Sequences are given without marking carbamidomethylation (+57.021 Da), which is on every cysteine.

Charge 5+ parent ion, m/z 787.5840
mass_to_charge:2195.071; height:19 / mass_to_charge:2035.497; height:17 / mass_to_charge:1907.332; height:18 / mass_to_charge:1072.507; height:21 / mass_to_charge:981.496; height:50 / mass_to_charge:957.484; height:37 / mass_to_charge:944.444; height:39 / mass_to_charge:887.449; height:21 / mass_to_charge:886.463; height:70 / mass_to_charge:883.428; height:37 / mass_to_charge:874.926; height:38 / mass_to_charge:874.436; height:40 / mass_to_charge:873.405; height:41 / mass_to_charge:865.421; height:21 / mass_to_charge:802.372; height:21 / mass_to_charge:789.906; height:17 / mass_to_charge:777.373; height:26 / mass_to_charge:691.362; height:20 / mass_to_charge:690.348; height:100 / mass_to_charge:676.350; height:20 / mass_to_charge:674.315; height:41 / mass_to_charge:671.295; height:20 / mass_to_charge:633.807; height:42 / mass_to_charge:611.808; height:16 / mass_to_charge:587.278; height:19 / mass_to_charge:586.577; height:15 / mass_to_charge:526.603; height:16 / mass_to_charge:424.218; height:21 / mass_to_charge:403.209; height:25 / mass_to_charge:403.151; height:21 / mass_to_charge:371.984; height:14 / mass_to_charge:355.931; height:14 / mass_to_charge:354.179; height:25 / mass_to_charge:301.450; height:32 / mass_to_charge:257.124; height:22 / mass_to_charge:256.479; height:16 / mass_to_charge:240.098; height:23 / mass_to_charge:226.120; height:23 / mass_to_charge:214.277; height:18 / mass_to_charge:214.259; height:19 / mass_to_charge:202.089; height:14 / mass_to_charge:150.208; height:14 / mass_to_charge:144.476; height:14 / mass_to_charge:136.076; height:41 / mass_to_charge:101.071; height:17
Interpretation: RPQEQQQPHHIPTSTPVYQQPQQQQAAQSYGGYK
Match confidence: very likely, 90%
Mods: none; Molecular formula: C171H257N53O55; Calculated monoisotopic mass: 3932.8943 Da; Error: -2.7 ppm; Explained intensity: 56%; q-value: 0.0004; Protein's organism: Sus scrofa
Ion assignments: 690.35 [b11 2+], 981.50 [b17 2+], 633.81 [b10 2+], 873.41 [y8], 136.08 [Y immonium], 674.32 [y6], 874.44 [b15-H2O 2+], 944.44 [y9], 874.93 [b15-NH3 2+], 883.43 [b15 2+], 777.37 [y14 2+], 354.18 [internal-QQP], 226.12 [internal-PQ], 257.12 [internal-QQ], 802.37 [y7], 1072.51 [y10], 424.22 [y4], 587.28 [y5], 101.07 [Q immonium], 526.60 [b13 3+]

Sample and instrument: This sample is of Sus scrofa domesticus origin. Proteolytic enzyme: trypsin. MS2 spectra: HCD, acquired on Q Exactive HF.